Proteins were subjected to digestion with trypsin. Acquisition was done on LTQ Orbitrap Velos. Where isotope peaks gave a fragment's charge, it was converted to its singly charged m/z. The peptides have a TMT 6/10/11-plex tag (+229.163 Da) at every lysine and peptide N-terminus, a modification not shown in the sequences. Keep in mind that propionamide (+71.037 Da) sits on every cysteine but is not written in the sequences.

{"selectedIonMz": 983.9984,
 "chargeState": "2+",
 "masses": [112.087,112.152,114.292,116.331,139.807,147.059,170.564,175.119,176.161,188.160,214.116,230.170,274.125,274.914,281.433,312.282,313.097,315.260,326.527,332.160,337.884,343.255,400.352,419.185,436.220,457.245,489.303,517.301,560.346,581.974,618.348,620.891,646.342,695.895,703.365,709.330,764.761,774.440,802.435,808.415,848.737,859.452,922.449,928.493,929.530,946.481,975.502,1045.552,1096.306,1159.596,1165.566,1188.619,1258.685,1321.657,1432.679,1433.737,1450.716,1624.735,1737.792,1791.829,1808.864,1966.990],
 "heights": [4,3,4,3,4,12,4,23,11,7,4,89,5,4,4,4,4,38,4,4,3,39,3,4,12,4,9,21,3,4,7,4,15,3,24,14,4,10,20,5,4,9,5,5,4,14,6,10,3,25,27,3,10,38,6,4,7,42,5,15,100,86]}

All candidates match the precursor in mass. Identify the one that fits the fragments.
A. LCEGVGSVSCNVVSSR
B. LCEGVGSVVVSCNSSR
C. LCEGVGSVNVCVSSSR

The answer is LCEGVGSVNVCVSSSR, option C.

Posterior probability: 99%
Fragment annotation:
| m/z | ion |
|---|---|
| 230.17 | intact tag |
| 1966.99 | parent |
| 1624.74 | y15 |
| 343.26 | b1 |
| 315.26 | a1 |
| 1321.66 | y13 |
| 1165.57 | y11 |
| 1159.60 | b9 |
| 703.37 | b4 |
| 175.12 | y1 |
| 517.30 | b2 |
| 802.44 | b5 |
| 646.34 | b3 |
| 709.33 | y6 |
| 946.48 | b7 |
| 436.22 | y4 |
| 774.44 | a5 |
| 1045.55 | b8 |
| 1258.69 | b10 |
| 489.30 | a2 |
| 859.45 | b6 |
| 618.35 | a3 |
| 1450.72 | y14 |
| 975.50 | parent-NH3++ |
| 1432.68 | y14-H2O |
| 928.49 | b7-H2O |
| 922.45 | y8 |
| 332.16 | y3-NH3 |
| 419.19 | y4-NH3 |
| 112.09 | Imm-R-NH3 |